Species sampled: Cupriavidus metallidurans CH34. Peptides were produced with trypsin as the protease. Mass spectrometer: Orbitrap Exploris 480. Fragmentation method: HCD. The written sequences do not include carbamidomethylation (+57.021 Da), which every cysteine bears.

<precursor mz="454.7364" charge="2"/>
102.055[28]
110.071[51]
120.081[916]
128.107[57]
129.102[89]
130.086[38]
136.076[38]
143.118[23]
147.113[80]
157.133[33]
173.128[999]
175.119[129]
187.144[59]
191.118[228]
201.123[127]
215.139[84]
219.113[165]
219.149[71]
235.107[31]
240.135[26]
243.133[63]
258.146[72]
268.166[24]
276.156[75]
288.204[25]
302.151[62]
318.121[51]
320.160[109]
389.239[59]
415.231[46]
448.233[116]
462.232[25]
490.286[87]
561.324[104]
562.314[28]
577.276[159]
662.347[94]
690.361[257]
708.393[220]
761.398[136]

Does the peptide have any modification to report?
No.

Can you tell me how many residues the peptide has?
7 residues long.

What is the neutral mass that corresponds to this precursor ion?
The neutral mass is 907.458 Da, from (m/z − 1.00728) × 2.

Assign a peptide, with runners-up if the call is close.
FALEICR
ID confidence: 0.99

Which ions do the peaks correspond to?
102.055 [E immonium], 120.081 [F immonium], 175.119 [y1], 191.118 [a2], 215.139 [internal LE-CO], 219.113 [b2], 243.133 [internal LE], 318.121 [y2-NH3], 448.233 [y3], 577.276 [y4], 690.361 [y5], 761.398 [y6]
Probably mixed in: SIFATLEK/2 at m/z 454.76, with 147.113 [y1], 201.123 [b2], 276.156 [y2], 389.239 [y3], 490.286 [y4], 561.324 [y5], 708.393 [y6]